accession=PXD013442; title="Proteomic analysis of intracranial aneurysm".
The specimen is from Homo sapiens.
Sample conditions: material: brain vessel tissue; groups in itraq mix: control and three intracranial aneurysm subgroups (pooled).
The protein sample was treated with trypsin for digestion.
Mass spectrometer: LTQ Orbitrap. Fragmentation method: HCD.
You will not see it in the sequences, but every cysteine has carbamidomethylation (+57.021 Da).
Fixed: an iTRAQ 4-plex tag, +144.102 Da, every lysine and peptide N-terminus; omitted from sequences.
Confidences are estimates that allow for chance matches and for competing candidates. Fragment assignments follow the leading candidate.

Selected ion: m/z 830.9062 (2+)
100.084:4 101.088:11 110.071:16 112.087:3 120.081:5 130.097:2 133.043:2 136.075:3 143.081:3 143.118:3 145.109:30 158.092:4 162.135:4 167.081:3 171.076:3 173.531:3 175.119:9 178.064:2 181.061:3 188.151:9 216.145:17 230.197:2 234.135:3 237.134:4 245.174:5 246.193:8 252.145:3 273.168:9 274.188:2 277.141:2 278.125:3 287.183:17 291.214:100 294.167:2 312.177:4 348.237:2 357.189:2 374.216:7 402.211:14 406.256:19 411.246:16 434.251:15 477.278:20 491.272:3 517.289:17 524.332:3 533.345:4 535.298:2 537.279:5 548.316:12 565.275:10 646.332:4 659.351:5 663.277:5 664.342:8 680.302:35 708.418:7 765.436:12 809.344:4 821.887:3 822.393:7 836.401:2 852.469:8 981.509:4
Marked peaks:
110.071 Imm-H
112.087 Imm-R-NH3
136.075 Imm-Y
145.109 intact tag
158.092 y1-NH3
175.119 y1
245.174 a1
273.168 b1
294.167 y2-H2O
312.177 y2
374.216 a2
402.211 b2
411.246 y3
524.332 y4
537.279 a3
565.275 b3
663.277 b4-NH3
680.302 b4
708.418 y6
765.436 y7
809.344 b5
822.393 p-NH3^2+
852.469 y8
981.509 y9
Candidate: QEYDESGPSIVHR 0.99
Mods: only the fixed ones; Elemental formula: C68[13C]3H109N20[15N]O25; Mass error: +0.2 ppm; Intensity explained: 40%; Cleavages seen: 11 of 12; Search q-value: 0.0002; Observed mass: 1659.798 Da; Order not shown by the fragments: P8-S9